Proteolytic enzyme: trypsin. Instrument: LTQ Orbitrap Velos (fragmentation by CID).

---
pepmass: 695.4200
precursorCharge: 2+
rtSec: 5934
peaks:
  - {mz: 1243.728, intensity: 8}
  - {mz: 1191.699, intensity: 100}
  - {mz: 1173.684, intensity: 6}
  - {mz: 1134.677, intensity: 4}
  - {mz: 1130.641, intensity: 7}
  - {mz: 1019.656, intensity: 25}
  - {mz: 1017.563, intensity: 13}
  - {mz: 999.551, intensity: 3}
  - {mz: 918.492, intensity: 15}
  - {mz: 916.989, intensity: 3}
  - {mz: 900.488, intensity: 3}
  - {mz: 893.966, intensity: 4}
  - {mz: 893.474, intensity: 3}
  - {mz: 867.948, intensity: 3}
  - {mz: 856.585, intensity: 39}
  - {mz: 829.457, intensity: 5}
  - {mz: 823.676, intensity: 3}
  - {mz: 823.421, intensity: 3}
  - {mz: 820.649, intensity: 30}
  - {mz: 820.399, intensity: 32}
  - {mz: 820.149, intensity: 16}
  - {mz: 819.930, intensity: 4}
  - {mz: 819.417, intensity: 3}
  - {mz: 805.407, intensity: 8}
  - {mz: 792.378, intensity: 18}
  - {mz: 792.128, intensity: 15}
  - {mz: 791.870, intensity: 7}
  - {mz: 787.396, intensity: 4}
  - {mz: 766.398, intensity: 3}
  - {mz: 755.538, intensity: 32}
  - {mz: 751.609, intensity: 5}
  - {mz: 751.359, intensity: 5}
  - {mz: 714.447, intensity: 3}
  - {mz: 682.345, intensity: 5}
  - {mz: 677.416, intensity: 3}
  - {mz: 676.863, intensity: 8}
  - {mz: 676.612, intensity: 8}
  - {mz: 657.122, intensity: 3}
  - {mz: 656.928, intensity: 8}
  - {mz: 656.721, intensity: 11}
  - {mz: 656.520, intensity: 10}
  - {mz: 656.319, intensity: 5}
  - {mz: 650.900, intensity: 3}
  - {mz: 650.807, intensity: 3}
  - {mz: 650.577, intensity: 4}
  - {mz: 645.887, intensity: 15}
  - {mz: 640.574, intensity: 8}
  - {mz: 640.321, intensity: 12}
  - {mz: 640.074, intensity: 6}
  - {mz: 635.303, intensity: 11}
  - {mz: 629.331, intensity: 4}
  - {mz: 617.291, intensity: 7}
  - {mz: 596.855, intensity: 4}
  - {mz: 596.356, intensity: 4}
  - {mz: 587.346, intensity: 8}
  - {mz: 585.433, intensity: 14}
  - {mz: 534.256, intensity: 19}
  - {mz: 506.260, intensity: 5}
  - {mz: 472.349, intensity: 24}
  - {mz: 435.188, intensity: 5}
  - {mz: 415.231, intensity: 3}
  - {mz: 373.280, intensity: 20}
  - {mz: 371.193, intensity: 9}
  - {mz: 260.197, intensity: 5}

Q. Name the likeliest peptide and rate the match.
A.
* VVGDYTGLLVLLK, 0.99

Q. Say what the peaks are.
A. 260.197 y2, 371.193 b4, 373.280 y3, 435.188 internal VGDY, 472.349 y4, 506.260 a5, 534.256 b5, 585.433 y5, 587.346 y11-18^2, 596.356 y11^2, 596.855 y11^2 13C, 617.291 b6-18, 635.303 b6, 645.887 y12^2, 755.538 y7, 787.396 b8-18, 805.407 b8, 856.585 y8, 900.488 b9-18, 918.492 b9, 999.551 b10-18, 1017.563 b10, 1019.656 y9, 1130.641 b11, 1134.677 y10, 1173.684 y11-18, 1191.699 y11, 1243.728 b12

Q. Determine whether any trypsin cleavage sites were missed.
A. No.